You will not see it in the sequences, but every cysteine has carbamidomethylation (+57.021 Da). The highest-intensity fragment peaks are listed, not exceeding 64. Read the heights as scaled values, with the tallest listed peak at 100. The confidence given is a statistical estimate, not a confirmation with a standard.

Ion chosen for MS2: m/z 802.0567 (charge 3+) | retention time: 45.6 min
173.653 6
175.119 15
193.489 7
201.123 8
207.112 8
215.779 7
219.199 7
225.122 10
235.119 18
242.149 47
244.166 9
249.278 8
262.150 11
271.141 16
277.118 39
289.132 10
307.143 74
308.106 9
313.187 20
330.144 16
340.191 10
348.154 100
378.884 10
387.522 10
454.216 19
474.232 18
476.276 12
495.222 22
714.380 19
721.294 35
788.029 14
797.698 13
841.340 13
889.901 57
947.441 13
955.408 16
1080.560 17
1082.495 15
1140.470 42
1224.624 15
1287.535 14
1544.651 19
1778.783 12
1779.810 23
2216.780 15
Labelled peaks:
  175.119 y1
  474.232 y4
  721.294 y6
  955.408 y8
  1140.470 y10
  1287.535 y11
  1778.783 y16
  889.901 y16²⁺
  242.149 b2
  313.187 b3
  225.122 b2-NH3
  271.141 int. QAA
Top hit: LQAAQLPHTGVFGQSFSCPSDR with an M+1 precursor (90%)
Modified residues: only the fixed ones; Formula: C104H159N31O33S; Cleavages seen: 9 of 21; From protein: Macrosialin (CD68, P34810); Organism: Homo sapiens; Observed mass: 2403.148 Da (M+1 peak); Residues whose order the peaks leave open: L1-Q2, A4-L6, P7-V11, G13-Q14, S15-F16, S17-C18, P19-D21

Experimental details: Sample source (organism): Homo sapiens. Sample conditions: material: urine; method: MStern blot, Q Exactive, 75 min gradient, DDA. The peptides come from proteins digested with trypsin. Fragmented by HCD.